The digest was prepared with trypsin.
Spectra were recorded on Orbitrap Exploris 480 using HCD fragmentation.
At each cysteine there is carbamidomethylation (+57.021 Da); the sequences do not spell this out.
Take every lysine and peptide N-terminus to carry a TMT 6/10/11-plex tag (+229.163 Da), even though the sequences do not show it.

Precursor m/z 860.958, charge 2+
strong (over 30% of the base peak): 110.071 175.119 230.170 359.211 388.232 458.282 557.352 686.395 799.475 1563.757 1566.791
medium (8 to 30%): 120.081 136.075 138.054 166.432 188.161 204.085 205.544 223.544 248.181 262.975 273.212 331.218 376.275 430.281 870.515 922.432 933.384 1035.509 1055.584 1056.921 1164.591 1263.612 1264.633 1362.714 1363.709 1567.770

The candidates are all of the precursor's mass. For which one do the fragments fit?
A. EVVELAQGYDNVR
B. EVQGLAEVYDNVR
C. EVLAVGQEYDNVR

Final answer: A, EVVELAQGYDNVR.

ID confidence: 99%
Peaks accounted for: 175.12 (y1) | 388.23 (y3) | 922.43 (y8) | 1035.51 (y9) | 1263.61 (y11) | 1362.71 (y12) | 359.21 (b1) | 458.28 (b2) | 557.35 (b3) | 686.40 (b4) | 799.48 (b5) | 870.52 (b6) | 1055.58 (b8) | 331.22 (a1) | 430.28 (a2) | 136.08 (imm Y) | 230.17 (intact tag) | 1363.71 (y12 M+1)